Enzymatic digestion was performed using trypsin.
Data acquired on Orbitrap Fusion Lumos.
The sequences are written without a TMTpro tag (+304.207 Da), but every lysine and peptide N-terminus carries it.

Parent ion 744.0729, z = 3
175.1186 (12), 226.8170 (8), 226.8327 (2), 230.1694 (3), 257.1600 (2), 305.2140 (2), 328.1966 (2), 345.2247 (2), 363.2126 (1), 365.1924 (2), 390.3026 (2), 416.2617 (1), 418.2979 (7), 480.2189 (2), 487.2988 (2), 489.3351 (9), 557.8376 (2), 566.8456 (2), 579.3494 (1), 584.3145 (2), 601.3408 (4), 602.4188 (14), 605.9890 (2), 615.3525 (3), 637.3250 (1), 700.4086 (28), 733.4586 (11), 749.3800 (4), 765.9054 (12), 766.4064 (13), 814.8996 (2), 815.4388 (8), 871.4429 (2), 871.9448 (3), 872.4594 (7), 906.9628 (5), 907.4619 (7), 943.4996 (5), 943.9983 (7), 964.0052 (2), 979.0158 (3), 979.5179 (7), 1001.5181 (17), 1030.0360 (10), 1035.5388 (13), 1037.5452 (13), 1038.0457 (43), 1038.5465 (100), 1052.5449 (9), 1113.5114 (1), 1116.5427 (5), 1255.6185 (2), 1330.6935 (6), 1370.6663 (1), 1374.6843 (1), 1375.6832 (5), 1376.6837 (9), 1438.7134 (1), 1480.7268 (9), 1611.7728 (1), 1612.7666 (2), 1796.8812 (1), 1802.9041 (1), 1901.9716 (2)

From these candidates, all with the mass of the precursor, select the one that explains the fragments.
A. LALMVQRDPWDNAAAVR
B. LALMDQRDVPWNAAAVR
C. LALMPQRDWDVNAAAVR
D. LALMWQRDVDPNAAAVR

Choice C (LALMPQRDWDVNAAAVR). Per candidate, the matched b and y ions number 17 for A, 17 for B, 23 for C and 17 for D.

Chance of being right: 0.99
Peak identities: 175.12 = y1, 345.22 = y3, 416.26 = y4, 487.30 = y5, 601.34 = y6, 700.41 = y7, 815.44 = y8, 1001.52 = y9, 1116.54 = y10, 749.38 = y13^2, 814.90 = y14^2, 871.44 = y15^2, 906.96 = y16^2, 418.30 = b1, 489.34 = b2, 602.42 = b3, 733.46 = b4, 557.84 = b7^2, 615.35 = b8^2, 765.91 = b10^2, 872.46 = b12^2, 943.50 = b14^2, 979.02 = b15^2, 257.16 = y2-17, 328.20 = y3-17, 584.31 = y6-17, 1255.62 = y11-17, 1480.73 = y13-17, 1611.77 = y14-17, 390.30 = a1, 305.21 = intact tag, 766.41 = b10^2+i, 871.94 = y15^2+i, 907.46 = y16^2+i, 944.00 = b14^2+i, 979.52 = b15^2+i, 1612.77 = y14-17+i